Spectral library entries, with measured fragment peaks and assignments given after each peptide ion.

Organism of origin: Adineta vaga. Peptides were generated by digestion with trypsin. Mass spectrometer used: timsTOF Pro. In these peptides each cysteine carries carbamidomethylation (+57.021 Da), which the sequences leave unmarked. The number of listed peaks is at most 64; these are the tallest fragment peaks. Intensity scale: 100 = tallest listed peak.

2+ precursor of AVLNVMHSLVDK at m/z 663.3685
262.140:24 "y2"
327.201:15 "internal VLN"
355.199:8
356.140:8 "internal MHS"
356.173:6
361.207:12 "y3"
398.242:25 "b4"
437.245:10
438.255:10
474.292:6 "y4"
480.279:9 "b5-NH3"
497.308:16 "b5"
499.312:10
521.773:21 "y9(2+)"
551.282:8
552.277:6
553.290:6
561.324:37 "y5"
567.301:8
568.296:13
569.250:13
569.285:8
575.823:7
578.274:9
578.315:48 "y10(2+)"
584.297:11
584.806:9
595.297:11
596.315:6
627.850:9 "y11(2+)"
654.345:9
654.851:13 "parent-NH3(2+)"
655.356:15 "parent-NH3(2+) isotope"
665.320:7
667.366:11
682.336:18
683.328:17
698.386:51 "y6"
737.412:8 "a7"
765.408:15 "b7"
777.412:16
781.406:14
782.394:19
829.391:7
829.424:100 "y7"
836.430:6
852.442:15 "b8"
858.445:15
894.482:18
896.429:9
928.495:32 "y8"
930.486:13
947.516:10 "b9-H2O"
950.507:9
966.539:8
971.516:7
1009.506:18
1025.516:10 "y9-NH3"
1042.533:44 "y9"
1064.589:17 "b10"
1083.580:8
1099.588:10
1155.616:33 "y10"
1180.621:8
Confidence in the match: almost certain